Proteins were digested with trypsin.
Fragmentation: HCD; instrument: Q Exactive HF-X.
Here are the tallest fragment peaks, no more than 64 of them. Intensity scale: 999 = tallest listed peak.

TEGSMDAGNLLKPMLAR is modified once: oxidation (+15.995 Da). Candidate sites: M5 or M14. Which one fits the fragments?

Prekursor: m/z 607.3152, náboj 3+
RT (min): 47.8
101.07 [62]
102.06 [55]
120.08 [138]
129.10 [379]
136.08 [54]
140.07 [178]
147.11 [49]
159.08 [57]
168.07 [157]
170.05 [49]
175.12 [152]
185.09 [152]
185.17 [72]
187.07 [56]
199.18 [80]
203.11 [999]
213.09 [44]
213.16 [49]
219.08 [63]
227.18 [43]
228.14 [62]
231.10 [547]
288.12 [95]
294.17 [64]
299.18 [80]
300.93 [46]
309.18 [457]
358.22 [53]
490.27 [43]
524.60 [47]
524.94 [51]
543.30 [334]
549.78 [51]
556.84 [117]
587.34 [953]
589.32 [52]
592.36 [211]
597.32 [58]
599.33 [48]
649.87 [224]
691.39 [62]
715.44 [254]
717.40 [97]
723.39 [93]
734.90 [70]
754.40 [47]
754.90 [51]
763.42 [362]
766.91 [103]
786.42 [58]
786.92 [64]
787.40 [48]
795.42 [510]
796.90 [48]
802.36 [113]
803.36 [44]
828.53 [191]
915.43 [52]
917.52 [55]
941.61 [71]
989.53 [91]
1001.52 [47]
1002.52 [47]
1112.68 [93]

Ion evidence (y5+ at 587.34, y12++ at 649.87 and y6+ at 715.44) fits M5, not M14. The location is M5: TEGSM[Oxidation]DAGNLLKPMLAR.

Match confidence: firm
Annotation:
ion	m/z
immonium E	102.06
int. EG-CO	159.08
y1+	175.12
int. EG	187.07
int. LL-CO	199.18
a2+	203.11
b2-H2O+	213.09
int. LL	227.18
int. NL	228.14
b2+	231.10
b3+	288.12
y5++	294.17
y10++	556.84
y5+	587.34
y11++	592.36
y12++	649.87
y6+	715.44
y13++	723.39
y15-CH4SO++	763.42
y14++	766.91
y15-H2O++	786.42
y15-H2O++ isotope	786.92
y15++	795.42
y7+	828.53
y8+	941.61
y10+	1112.68